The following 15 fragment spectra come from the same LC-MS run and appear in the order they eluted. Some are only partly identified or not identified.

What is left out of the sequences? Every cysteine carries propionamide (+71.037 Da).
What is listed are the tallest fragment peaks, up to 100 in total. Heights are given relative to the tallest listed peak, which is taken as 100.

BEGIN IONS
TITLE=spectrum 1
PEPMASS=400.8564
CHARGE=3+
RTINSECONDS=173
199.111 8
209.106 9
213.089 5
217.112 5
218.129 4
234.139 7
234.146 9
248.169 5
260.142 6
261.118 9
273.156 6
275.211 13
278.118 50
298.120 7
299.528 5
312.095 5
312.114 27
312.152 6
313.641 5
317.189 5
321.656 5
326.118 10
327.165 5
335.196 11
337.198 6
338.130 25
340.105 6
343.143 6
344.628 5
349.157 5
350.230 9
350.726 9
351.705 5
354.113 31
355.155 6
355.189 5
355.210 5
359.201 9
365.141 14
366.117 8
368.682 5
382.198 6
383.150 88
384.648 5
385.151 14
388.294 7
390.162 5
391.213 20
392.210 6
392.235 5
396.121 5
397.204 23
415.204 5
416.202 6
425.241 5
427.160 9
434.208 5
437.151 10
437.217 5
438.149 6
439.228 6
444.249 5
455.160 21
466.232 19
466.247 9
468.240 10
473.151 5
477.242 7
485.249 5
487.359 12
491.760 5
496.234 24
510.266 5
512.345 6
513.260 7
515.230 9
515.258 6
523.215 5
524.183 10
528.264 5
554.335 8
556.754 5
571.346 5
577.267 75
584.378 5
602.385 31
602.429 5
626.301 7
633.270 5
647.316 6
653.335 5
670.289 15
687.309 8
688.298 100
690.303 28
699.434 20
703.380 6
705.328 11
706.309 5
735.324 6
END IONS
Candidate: AHCIQQ(-17.03)MTSK
Match probability: 50%
Competing matches: AHCIQ(-17.03)QMTSK, 25%
Observed mass: 1199.547 Da
Annotated peaks for the leading candidate:
  209.11 b2
  234.15 y2
  335.20 y3
  355.16 a3
  365.14 b3-H2O
  383.15 b3
  466.23 y4
  468.24 a4
  496.23 b4
  556.75 y9-NH3^2
  577.27 y5
  687.31 y6-H2O
  688.30 y6-NH3
  705.33 y6
  735.32 b6

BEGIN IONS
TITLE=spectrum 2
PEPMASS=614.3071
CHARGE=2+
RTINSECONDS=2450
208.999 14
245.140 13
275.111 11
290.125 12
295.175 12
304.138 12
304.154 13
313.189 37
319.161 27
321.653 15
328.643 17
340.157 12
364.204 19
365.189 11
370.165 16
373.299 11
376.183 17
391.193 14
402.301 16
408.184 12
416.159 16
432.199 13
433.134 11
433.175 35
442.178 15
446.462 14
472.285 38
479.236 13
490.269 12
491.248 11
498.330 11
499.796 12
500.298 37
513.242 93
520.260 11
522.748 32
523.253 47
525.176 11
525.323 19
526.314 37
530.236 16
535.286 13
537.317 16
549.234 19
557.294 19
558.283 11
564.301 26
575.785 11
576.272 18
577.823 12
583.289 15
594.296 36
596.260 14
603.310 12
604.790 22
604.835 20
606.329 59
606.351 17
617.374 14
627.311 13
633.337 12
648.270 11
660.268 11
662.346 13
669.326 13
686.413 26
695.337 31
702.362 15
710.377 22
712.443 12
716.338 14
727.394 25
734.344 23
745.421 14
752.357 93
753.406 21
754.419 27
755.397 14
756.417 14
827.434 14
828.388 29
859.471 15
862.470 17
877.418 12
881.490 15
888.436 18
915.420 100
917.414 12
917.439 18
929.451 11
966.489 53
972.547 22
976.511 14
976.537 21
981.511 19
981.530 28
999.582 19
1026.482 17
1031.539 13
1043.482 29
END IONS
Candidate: ALQYGTAFGN(+0.98)GK
Match probability: 95%
Precursor mass error: +5.3 ppm
Observed mass: 1226.600 Da
Annotated peaks:
  295.18 b3-H2O
  313.19 b3
  319.16 y3
  376.18 y4
  513.24 y10-H2O^2
  523.25 y5
  594.30 y6
  695.34 y7
  734.34 y8-H2O
  752.36 y8
  915.42 y9
  1043.48 y10

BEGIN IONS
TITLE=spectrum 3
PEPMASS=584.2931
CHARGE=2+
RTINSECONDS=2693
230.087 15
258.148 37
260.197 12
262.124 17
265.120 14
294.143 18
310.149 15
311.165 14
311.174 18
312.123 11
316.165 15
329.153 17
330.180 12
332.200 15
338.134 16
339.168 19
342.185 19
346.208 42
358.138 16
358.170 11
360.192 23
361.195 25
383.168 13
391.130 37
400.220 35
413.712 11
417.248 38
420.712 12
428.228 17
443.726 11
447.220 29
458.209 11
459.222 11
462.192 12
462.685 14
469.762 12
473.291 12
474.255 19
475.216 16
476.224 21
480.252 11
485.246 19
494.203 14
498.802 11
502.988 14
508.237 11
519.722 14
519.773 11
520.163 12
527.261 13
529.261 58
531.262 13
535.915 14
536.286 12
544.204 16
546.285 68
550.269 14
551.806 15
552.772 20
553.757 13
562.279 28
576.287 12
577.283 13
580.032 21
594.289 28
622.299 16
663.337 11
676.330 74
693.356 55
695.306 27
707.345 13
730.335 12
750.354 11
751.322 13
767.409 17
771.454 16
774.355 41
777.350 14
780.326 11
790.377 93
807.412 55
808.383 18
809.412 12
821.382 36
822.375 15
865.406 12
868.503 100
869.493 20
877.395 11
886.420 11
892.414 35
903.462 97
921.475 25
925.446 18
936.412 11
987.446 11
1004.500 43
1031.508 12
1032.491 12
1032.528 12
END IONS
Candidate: YTLN(-17.03)FEAAQK
Match probability: 70%
Observed mass: 1166.572 Da
Annotated peaks:
  258.15 y2-NH3
  265.12 b2
  346.21 y3
  360.19 b3-H2O
  400.22 y4-NH3
  417.25 y4
  443.73 y8-NH3^2
  459.22 int(TLN(-17.03)F)
  475.22 b4
  529.26 y5-NH3
  546.29 y5
  594.29 a5
  622.30 b5
  676.33 y6-NH3
  693.36 y6
  751.32 b6
  790.38 y7
  822.38 b7
  886.42 y8-NH3
  903.46 y8
  1004.50 y9

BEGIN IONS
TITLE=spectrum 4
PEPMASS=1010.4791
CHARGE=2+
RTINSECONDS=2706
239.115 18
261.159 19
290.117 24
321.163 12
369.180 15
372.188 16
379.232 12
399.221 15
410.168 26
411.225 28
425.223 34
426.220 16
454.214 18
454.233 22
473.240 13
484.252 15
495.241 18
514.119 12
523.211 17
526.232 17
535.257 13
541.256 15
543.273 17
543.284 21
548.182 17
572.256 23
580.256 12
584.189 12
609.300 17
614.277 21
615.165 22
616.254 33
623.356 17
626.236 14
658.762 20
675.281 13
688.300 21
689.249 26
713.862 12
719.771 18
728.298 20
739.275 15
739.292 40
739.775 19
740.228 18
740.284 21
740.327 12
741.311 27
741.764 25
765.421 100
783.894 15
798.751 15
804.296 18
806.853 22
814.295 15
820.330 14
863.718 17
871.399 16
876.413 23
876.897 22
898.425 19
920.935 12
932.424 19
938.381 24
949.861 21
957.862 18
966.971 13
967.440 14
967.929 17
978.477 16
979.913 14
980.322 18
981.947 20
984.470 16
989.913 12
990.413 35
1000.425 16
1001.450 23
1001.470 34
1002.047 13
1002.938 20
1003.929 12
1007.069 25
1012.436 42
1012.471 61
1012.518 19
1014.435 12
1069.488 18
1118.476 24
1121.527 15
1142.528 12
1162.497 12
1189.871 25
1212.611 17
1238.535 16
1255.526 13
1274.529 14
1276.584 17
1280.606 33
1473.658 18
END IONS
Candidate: THSVN(+0.98)GITEEADPTIYSGK
Match probability: 30%
Observed mass: 2018.944 Da
Annotated peaks:
  239.12 b2
  454.23 y4
  765.42 y7
  1069.49 b10
  1238.54 b12-NH3

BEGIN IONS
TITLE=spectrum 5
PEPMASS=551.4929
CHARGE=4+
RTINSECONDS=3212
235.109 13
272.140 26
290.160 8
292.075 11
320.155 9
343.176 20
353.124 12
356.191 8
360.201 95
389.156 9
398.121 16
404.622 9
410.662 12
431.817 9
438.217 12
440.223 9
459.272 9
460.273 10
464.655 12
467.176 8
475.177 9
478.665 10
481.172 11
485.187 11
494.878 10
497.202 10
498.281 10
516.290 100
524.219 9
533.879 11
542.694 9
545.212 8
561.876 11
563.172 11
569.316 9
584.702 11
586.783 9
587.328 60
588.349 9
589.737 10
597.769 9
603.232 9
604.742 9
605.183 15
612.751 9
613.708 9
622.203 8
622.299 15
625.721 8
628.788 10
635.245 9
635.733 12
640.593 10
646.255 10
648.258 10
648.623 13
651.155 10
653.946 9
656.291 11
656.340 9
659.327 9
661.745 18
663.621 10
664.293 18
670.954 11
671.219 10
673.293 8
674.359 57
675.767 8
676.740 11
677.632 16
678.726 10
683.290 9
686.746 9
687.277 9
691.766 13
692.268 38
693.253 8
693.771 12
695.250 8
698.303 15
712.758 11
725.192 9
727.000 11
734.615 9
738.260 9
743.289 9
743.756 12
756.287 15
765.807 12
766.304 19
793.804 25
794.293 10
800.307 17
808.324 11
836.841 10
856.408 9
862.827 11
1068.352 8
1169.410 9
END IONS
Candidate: LTGFHETSNINDFSAGVANR, carrying an iron(III) ion in place of three protons (+52.911 Da) at an undetermined site
Match probability: 40%
Observed mass: 2201.942 Da
Annotated peaks:
  272.14 y2-NH3
  343.18 y3-NH3
  360.20 y3
  459.27 y4
  516.29 y5
  587.33 y6
  674.36 y7
  691.77 b12^2
  756.29 b13-H2O^2
  800.31 b14-NH3^2

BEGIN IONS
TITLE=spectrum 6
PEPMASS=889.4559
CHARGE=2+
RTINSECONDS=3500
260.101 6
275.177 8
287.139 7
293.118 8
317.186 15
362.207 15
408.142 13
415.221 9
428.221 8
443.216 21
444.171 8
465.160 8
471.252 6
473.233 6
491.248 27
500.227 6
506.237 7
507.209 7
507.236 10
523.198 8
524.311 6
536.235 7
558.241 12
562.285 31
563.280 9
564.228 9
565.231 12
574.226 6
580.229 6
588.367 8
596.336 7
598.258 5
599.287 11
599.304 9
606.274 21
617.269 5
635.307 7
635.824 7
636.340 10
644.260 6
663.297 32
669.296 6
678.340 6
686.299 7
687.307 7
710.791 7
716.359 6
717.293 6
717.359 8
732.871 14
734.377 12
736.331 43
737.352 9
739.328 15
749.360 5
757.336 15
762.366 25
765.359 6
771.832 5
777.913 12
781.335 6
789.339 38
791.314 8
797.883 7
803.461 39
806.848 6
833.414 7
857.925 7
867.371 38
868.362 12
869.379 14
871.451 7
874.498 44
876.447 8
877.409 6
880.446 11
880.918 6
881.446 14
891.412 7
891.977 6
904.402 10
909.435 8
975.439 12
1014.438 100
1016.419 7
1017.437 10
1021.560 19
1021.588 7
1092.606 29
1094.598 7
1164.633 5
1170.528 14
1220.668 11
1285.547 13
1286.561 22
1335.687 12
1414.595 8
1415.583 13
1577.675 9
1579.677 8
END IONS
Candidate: IAEEN(+0.98)GAAFAGGTSLIQK
Match probability: 90%
Precursor mass error: +4.4 ppm
Observed mass: 1776.897 Da
Annotated peaks:
  415.22 a4
  443.22 b4
  558.24 b5
  588.37 y5
  686.30 b7
  732.87 y15^2
  739.33 b8-H2O
  757.34 b8
  803.46 y8
  874.50 y9
  880.45 prec-H2O^2
  904.40 b9
  975.44 b10
  1021.56 y10
  1092.61 y11
  1220.67 y13
  1335.69 y14

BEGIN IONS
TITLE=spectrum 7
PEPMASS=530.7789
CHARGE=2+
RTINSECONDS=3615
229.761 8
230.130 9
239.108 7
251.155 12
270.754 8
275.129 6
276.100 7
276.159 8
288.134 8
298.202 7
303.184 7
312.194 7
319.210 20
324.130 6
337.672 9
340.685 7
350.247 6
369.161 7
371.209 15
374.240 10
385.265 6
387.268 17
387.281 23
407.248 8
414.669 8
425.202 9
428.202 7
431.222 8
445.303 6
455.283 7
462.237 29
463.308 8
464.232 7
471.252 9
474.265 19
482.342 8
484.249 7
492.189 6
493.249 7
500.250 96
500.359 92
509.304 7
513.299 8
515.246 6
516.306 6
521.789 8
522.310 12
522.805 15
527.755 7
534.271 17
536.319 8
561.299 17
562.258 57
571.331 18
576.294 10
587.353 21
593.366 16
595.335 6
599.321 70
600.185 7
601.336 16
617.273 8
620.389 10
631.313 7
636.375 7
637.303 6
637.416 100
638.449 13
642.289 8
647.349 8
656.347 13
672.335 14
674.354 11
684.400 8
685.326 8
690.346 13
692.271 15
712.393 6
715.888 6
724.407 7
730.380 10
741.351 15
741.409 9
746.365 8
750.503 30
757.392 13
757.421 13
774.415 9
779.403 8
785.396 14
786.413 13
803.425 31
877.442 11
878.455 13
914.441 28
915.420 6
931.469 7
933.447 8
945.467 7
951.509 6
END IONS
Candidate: not identified
Observed mass: 1059.543 Da

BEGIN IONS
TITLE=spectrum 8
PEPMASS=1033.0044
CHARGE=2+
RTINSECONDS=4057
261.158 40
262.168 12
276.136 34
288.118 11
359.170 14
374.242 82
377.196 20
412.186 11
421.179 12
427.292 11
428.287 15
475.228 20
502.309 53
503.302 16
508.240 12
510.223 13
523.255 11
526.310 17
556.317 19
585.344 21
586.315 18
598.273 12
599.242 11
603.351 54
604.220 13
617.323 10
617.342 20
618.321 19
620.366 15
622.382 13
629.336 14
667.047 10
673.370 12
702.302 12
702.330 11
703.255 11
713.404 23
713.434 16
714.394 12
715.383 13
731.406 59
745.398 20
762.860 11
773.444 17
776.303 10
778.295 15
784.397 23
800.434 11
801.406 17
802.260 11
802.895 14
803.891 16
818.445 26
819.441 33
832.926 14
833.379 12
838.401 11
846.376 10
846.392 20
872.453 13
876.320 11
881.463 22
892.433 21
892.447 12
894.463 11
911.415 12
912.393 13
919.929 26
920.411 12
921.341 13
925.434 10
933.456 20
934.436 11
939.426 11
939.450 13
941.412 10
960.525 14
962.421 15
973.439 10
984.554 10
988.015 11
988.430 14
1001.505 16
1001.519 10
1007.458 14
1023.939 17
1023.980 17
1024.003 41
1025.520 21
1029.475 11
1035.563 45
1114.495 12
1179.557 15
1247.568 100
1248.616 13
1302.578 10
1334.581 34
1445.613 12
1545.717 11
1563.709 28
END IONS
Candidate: LLFQTQSPEEM(+15.99)QGWINK
Match probability: 99%
Precursor mass error: -2.1 ppm
Observed mass: 2063.994 Da
Annotated peaks:
  261.16 y2
  276.14 int(FQ)
  374.24 b3
  502.31 b4
  585.34 b5-H2O
  586.32 b5-NH3
  603.35 b5
  617.34 y5
  713.40 b6-H2O
  714.39 b6-NH3
  731.41 b6
  745.40 y6
  800.43 b7-H2O
  801.41 b7-NH3
  818.45 b7
  846.39 y14^2
  892.43 y7
  911.42 y15-NH3^2
  919.93 y15^2
  1024.00 prec-H2O^2
  1247.57 y10
  1302.58 b11-H2O
  1334.58 y11
  1445.61 y12-NH3
  1545.72 y13-H2O
  1563.71 y13

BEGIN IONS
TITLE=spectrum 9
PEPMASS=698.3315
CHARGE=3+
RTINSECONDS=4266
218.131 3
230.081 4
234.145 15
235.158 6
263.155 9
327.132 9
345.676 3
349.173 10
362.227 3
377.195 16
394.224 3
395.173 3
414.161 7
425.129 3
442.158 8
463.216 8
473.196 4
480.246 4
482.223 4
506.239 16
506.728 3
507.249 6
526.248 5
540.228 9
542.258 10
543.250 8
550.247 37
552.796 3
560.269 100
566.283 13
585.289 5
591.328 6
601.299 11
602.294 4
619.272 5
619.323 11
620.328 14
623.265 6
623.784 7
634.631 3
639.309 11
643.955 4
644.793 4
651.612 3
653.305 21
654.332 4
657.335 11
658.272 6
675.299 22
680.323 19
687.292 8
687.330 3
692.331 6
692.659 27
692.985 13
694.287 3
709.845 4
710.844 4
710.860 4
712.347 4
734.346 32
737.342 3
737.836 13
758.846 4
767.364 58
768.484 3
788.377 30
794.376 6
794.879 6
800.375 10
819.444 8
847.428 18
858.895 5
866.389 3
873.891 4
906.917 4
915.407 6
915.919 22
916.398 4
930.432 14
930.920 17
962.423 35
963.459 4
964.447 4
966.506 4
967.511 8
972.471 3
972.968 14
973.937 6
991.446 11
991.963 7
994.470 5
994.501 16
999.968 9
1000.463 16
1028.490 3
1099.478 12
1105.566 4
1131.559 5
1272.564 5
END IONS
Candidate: unidentified
Observed mass: 2091.973 Da

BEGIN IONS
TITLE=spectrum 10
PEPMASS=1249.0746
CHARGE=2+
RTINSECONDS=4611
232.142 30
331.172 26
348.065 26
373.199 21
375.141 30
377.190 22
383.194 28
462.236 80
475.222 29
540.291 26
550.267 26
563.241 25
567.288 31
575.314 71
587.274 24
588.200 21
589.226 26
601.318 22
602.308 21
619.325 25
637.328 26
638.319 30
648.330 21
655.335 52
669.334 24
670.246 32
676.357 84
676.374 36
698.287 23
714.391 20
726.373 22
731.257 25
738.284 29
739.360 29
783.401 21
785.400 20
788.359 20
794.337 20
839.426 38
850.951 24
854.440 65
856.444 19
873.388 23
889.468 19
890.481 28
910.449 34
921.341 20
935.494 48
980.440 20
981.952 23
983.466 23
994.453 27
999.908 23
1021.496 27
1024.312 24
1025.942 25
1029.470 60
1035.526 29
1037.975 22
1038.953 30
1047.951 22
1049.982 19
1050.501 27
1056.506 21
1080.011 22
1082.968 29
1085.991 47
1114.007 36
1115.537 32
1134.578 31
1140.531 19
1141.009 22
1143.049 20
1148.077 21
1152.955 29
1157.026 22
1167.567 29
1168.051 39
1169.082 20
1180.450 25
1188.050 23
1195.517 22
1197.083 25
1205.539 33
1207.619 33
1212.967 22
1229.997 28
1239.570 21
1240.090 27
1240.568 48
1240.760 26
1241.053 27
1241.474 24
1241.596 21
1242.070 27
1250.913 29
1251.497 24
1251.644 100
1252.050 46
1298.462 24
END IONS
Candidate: ALSNPTAQAECTAEEAYTLTEGR
Match probability: 99%
Precursor mass error: -3.7 ppm
Observed mass: 2496.135 Da
Annotated peaks:
  232.14 y2
  462.24 y4
  567.29 b6-NH3
  575.31 y5
  637.33 b7-H2O
  638.32 b7-NH3
  655.34 b7
  676.36 y6
  783.40 b8
  839.43 y7
  854.44 b9
  910.45 y8
  983.47 b10
  1021.50 y9-H2O
  1047.95 y19-NH3^2
  1157.03 y21^2
  1239.57 y11
  1240.09 prec-H2O^2
  1240.57 prec-NH3^2

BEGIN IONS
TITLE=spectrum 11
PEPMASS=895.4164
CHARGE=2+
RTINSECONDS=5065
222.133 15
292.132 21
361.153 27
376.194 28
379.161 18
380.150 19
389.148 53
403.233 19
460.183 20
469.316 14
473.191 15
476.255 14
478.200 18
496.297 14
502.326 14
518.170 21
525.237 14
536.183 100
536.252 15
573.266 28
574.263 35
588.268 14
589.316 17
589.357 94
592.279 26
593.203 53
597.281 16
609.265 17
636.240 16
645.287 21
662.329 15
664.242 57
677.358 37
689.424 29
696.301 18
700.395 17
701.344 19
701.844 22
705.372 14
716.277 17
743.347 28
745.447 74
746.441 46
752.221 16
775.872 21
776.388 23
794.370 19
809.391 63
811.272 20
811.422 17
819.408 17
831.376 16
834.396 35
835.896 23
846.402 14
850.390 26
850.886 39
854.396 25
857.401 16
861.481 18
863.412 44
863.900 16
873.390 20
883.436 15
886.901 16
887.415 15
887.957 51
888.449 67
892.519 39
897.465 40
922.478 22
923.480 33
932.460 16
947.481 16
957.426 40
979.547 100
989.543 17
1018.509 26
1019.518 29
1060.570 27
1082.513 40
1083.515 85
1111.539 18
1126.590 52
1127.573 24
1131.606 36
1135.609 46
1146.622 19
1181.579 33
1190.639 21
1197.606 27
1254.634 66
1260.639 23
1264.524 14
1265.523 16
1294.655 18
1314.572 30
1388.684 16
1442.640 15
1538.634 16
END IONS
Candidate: (+27.99)-NDFMGAM(+15.99)SFGVSELLK
Match probability: 85%
Precursor mass error: +6.7 ppm
Observed mass: 1788.818 Da
Annotated peaks:
  292.13 int(SFG)
  502.33 y4
  518.17 b4-H2O
  536.18 b4
  589.36 y5
  593.20 b5
  664.24 b6
  745.45 y7
  811.27 b7
  863.41 prec-CH4SO^2
  886.90 prec-NH3^2
  892.52 y8
  979.55 y9
  1126.59 y10
  1190.64 y12-CH4SO
  1254.63 y12

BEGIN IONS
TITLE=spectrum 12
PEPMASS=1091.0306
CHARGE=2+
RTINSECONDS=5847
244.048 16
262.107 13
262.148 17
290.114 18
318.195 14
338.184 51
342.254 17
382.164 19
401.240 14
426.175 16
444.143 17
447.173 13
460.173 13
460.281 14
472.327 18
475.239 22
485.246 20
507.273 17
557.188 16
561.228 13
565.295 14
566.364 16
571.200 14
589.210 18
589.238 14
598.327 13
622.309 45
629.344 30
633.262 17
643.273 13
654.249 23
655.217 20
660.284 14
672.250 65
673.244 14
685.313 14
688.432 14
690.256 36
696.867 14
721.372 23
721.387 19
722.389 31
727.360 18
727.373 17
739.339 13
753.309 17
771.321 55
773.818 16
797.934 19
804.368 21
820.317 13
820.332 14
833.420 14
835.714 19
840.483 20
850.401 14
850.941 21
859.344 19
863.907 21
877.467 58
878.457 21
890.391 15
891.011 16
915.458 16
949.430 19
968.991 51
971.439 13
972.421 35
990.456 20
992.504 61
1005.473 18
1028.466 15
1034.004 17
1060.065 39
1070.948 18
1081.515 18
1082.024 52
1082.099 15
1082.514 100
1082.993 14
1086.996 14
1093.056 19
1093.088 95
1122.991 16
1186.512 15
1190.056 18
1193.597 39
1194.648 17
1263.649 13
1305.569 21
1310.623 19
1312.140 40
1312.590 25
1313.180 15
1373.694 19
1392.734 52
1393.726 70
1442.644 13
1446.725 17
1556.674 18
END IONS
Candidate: EDTQDTVSLTVDGVVFHYR
Match probability: 99%
Precursor mass error: +3.7 ppm
Observed mass: 2180.047 Da
Annotated peaks:
  338.18 y2
  401.24 int(TVSL)
  475.24 y3
  571.20 b5-H2O
  589.21 b5
  622.31 y4
  672.25 b6-H2O
  690.26 b6
  696.87 y12^2
  721.37 y5
  771.32 b7-H2O
  877.47 y7
  968.99 y17^2
  971.44 b9-H2O
  972.42 b9-NH3
  992.50 y8
  1082.02 prec-H2O^2
  1082.51 prec-NH3^2
  1392.73 y12
  1393.73 y12 M+1

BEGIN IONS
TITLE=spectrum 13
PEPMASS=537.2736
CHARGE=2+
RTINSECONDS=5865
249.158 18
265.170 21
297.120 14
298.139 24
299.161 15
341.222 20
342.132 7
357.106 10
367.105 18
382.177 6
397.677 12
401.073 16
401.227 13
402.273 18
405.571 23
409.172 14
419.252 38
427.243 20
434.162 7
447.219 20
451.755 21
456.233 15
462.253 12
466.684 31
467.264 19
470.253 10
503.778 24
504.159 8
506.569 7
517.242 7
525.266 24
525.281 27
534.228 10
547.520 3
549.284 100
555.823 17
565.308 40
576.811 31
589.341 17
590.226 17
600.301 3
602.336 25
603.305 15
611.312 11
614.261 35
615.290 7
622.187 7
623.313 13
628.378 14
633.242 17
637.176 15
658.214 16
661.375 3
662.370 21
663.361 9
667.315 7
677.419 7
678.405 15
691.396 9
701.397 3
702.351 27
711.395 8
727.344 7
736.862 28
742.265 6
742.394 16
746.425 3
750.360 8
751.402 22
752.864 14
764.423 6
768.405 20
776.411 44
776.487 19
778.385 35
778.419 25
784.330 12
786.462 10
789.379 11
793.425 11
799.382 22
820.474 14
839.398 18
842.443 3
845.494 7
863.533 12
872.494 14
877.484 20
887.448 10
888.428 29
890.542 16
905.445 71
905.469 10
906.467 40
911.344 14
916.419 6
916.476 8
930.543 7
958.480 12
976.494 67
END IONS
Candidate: PAENISLCR
Match probability: 99%
Precursor mass error: -0.8 ppm
Observed mass: 1072.533 Da
Annotated peaks:
  298.14 b3
  462.25 y3
  525.27 b5
  549.28 y4
  662.37 y5
  776.41 y6
  887.45 y7-H2O
  888.43 y7-NH3
  905.45 y7
  958.48 y8-H2O
  976.49 y8

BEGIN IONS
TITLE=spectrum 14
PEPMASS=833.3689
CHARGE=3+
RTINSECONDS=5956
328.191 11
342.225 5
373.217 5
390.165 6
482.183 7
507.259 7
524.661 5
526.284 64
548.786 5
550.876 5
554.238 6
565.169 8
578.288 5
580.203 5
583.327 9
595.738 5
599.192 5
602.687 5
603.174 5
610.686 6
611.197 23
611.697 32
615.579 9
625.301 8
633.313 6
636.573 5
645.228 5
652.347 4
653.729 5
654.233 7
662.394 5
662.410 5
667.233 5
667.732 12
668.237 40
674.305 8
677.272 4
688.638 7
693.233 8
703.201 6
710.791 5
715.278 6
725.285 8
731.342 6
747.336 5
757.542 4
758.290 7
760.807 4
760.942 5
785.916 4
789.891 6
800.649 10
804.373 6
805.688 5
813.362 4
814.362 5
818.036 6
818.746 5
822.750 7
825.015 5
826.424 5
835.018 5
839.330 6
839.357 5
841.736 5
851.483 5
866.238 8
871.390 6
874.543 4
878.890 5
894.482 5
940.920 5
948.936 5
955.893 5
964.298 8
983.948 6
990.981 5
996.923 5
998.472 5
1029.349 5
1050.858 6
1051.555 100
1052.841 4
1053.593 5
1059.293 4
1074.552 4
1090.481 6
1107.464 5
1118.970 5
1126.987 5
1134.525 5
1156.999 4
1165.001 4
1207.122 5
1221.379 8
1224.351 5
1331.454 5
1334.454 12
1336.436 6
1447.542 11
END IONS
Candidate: VFIM(+15.99)DNCEELIPEYLNFIR and an iron(III) ion in place of three protons (+52.911 Da), position not fixed by the fragments
Match probability: 40%
Observed mass: 2497.085 Da
Annotated peaks:
  390.17 int(PEY)
  507.26 b4
  526.28 y8^2
  662.39 y5
  1051.56 y8
  1221.38 b9
  1334.45 b10
  1447.54 b11

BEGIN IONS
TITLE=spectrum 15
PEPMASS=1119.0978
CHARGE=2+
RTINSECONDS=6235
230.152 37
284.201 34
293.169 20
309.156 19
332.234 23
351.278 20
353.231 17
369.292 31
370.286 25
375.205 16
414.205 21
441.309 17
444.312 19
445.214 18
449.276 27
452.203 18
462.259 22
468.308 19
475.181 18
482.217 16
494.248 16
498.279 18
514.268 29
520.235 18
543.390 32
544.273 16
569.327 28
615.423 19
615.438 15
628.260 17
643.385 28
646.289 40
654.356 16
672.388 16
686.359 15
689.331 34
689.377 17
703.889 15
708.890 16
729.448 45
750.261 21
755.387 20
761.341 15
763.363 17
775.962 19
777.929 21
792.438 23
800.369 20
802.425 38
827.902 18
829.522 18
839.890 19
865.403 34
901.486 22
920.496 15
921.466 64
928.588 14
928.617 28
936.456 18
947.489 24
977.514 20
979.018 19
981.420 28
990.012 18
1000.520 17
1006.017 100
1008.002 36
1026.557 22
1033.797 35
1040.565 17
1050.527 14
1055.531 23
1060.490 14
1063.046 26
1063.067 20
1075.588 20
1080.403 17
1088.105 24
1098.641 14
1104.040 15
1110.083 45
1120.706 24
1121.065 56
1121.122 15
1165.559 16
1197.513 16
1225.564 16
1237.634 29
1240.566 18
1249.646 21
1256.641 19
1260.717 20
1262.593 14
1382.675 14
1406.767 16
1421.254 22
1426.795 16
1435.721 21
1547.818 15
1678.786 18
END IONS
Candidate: no confident match
Observed mass: 2236.181 Da

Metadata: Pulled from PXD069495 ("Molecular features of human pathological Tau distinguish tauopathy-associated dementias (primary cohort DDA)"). Sample species: Homo sapiens. Pathological Tau was isolated from post-mortem brains of people with different tauopathies (Alzheimer disease, familial AD, chronic traumatic encephalopathy, corticobasal degeneration, Pick's disease, progressive supranuclear palsy, dementia with Lewy bodies) and healthy controls to map disease-specific post-translational modifications. This subset holds data-dependent acquisition runs of sarkosyl-insoluble Tau fractions from Alzheimer disease and chronic traumatic encephalopathy cases. The sample: material: cerebral cortex; clinical group: chronic traumatic encephalopathy; extract: sarkosyl-insoluble fraction. Proteolytic enzyme: trypsin. Measurements were performed with timsTOF Pro as the instrument.